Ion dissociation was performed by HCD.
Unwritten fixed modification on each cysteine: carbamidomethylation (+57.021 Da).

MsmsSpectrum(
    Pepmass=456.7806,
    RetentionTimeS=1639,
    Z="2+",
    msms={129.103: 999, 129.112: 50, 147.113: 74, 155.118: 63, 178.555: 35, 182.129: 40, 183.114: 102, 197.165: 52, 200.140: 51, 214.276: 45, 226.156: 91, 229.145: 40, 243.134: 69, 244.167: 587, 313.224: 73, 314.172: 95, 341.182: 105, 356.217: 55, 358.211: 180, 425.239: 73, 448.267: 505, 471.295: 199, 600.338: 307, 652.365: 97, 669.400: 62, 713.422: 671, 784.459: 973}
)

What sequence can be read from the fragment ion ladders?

The precursor appears at m/z 456.7806 with charge 2+; its neutral mass is 911.547 Da.

y series read C-terminus first; origin at water plus a proton (19.018):
y1 147.113: +128.095 = K
y2 244.167: +97.054 = P
y3 358.211: +114.044 = N
y4 471.295: +113.084 = L/I
y5 600.338: +129.043 = E
y6 713.422: +113.084 = L/I
y7 784.459: +71.037 = A
From the last y ion to the whole peptide (MH+): 128.09 = K

With a proton (1.007) as the starting point, the b ladder from the N-terminus reads:
b2 200.140: +199.133 = perhaps A + K (order unknown)
b3 313.224: +113.084 = L/I
b(n) 669.400: +356.176 = unidentified residues
Between the last b ion and the whole peptide (MH+ - H2O): 225.14 = perhaps K + P (order unknown)

Peptide: KAIELNPK | calculated mass: 911.544 Da. The steps do not tell L from I, so the letters chosen there are not shown by the ladders.

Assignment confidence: 0.99
Peaks accounted for:
- y_1-H2O, 129.103
- y_1, 147.113
- b_2-H2O, 182.129
- b_2-NH3, 183.114
- b_2, 200.140
- y_2-H2O, 226.156
- IE internal, 243.134
- y_2, 244.167
- b_3, 313.224
- AIE internal, 314.172
- y_3-NH3, 341.182
- IEL internal, 356.217
- y_3, 358.211
- b_4-NH3, 425.239
- precursor-NH3^2, 448.267
- y_4, 471.295
- y_5, 600.338
- b_6-NH3, 652.365
- b_6, 669.400
- y_6, 713.422
- y_7, 784.459